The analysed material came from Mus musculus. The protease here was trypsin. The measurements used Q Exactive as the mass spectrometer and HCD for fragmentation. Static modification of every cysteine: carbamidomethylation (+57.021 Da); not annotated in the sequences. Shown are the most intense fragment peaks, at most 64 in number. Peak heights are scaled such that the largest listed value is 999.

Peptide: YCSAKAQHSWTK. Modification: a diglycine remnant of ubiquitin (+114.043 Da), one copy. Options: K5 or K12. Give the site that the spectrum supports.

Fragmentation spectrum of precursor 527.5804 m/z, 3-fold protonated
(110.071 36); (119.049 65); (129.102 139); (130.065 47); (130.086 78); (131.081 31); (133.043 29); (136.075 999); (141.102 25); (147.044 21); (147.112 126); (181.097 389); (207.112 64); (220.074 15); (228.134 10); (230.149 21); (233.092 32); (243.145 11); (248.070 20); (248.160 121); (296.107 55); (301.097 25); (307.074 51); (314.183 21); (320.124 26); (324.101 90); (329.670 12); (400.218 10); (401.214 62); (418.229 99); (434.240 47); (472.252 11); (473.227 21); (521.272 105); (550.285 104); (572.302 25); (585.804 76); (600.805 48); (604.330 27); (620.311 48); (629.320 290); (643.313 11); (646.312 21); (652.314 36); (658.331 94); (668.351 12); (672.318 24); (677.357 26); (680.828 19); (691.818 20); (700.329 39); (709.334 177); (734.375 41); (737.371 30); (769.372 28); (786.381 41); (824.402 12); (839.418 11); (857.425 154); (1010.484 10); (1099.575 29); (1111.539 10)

The assignment to K5 agrees with y1+ at 147.112, y2+ at 248.160 and y7+ at 857.425, while the assignment to K12 does not. K5 is the site: YCSAK(gg)AQHSWTK.

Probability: 0.99
Interpreted peaks:
147.112 y1+
248.160 y2+
434.240 y3+
521.272 y4+
658.331 y5+
329.670 y5++
786.381 y6+
857.425 y7+
550.285 y8++
585.804 y9++
629.320 y10++
709.334 y11++
473.227 y11+++
324.101 b2+
129.102 y1-H2O+
130.086 y1-NH3+
230.149 y2-H2O+
839.418 y7-H2O+
620.311 y10-H2O++
700.329 y11-H2O++
296.107 a2+
220.074 internal CS-CO
248.070 internal CS
314.183 internal AK(gg)
401.214 internal SAK(gg)
472.252 internal SAK(gg)A
110.071 immonium H
133.043 immonium C(cam)
136.075 immonium Y